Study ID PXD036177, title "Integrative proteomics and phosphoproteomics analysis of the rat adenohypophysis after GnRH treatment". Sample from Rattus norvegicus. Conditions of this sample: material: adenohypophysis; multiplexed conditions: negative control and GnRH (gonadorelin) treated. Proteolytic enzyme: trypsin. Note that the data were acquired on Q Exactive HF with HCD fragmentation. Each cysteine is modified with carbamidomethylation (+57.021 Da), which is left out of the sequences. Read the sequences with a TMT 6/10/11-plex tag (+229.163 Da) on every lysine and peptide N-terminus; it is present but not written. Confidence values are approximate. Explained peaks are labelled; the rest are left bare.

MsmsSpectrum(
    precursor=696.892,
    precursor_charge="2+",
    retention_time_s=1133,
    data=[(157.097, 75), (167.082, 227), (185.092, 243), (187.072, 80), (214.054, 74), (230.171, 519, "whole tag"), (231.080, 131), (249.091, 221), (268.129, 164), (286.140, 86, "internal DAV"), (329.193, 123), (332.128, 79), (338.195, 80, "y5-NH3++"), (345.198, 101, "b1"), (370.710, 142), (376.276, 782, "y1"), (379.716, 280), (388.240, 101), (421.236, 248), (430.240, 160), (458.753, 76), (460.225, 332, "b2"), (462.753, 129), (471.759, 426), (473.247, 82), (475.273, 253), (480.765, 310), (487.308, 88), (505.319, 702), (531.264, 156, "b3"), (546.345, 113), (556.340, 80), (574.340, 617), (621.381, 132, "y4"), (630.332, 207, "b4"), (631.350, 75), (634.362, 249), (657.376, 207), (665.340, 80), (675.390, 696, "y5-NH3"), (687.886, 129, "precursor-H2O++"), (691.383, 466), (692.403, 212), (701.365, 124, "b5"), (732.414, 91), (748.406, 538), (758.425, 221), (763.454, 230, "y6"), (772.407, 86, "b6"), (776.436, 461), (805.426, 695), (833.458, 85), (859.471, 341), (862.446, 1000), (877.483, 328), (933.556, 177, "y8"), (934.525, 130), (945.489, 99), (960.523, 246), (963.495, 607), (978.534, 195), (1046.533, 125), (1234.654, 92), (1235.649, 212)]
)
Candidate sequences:
- DDAVAASSAK [99%]
Modifications: only the fixed ones | Monoisotopic mass: 1391.7662 Da | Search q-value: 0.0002 | Order not fixed by the main ion series: S7-A9
Likely also present: SASVTTTTM(+15.99)TGGGGEEK [z=3] - 388.240 = b2, 475.273 = b3, 505.319 = y2, 574.340 = b4, 634.362 = y3, 691.383 = y4, 748.406 = y5, 776.436 = b6, 805.426 = y6, 862.446 = y7, 877.483 = b7, 963.495 = y8, 978.534 = b8